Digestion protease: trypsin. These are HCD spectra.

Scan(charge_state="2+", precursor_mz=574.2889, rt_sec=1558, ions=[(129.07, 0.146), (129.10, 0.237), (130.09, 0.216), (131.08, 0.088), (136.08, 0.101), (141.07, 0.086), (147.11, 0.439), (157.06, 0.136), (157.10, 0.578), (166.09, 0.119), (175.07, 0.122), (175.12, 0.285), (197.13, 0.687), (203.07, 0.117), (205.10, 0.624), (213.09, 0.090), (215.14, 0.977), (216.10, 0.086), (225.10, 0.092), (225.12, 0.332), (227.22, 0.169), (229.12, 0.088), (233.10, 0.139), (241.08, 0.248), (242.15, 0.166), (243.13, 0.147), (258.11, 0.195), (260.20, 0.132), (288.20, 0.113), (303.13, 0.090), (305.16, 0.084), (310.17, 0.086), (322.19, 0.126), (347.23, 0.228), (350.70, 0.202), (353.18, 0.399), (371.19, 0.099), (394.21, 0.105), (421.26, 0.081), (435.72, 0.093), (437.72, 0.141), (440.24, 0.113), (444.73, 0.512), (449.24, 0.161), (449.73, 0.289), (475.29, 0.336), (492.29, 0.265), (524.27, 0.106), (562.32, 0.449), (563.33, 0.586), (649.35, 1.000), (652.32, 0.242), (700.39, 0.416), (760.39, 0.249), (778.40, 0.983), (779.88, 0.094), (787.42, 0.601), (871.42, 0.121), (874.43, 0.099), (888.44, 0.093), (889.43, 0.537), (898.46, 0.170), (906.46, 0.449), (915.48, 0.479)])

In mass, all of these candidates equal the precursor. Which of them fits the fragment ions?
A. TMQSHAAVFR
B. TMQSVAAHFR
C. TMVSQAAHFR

Best fit: A

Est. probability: 99%
Interpreted peaks: 205.10 [a2] | 787.42 [y7] | 563.33 [y5] | 915.48 [y8] | 700.39 [y6] | 449.73 [y8-NH3^2] | 175.12 [y1] | 492.29 [y4] | 350.70 [y6^2] | 898.46 [y8-NH3] | 242.15 [int AAV] | 449.24 [y8-H2O^2] | 233.10 [b2] | 322.19 [y2] | 394.21 [y7^2] | 305.16 [y2-NH3] | 421.26 [y3]